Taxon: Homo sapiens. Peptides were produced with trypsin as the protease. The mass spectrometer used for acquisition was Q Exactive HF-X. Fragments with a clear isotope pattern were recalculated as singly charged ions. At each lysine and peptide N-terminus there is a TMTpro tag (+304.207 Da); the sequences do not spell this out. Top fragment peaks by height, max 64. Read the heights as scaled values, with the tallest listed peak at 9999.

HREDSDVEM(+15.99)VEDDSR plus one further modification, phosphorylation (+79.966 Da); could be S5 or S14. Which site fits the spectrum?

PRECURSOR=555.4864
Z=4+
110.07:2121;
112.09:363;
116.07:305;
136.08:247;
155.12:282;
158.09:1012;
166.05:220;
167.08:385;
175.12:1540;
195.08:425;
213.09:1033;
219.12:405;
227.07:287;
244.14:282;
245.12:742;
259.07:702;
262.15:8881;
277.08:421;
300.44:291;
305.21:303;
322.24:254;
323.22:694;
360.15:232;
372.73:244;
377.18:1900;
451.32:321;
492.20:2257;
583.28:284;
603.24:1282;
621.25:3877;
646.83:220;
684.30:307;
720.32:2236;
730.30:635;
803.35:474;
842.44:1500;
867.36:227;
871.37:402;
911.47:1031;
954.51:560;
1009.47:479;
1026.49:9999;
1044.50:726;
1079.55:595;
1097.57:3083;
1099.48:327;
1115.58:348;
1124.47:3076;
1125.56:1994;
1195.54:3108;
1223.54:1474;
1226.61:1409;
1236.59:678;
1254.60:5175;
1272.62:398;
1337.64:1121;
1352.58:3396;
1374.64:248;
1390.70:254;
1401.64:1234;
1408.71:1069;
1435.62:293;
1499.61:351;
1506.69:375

Ion evidence (y2 at 262.15, y5 at 621.25 and b8 at 1352.58) fits S5, not S14. HREDS(+79.97)DVEM(+15.99)VEDDSR, modified at S5.

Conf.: confident, 99%
What each peak is: 110.07 -> imm(H), 112.09 -> imm(R-17), 158.09 -> y1-17, 175.12 -> y1, 244.14 -> y2-18, 245.12 -> y2-17, 259.07 -> int EM(+15.99)-18, 262.15 -> y2, 277.08 -> int EM(+15.99), 305.21 -> tag ion, 360.15 -> y3-17, 377.18 -> y3, 492.20 -> y4, 603.24 -> y5-18, 621.25 -> y5, 720.32 -> y6, 803.35 -> y7-64, 842.44 -> b4, 867.36 -> y7, 911.47 -> b5-98, 1026.49 -> b6-98, 1124.47 -> b6, 1125.56 -> b7-98, 1195.54 -> a7, 1223.54 -> b7, 1254.60 -> b8-98, 1352.58 -> b8, 1401.64 -> b9-98, 1435.62 -> b9-64, 1499.61 -> b9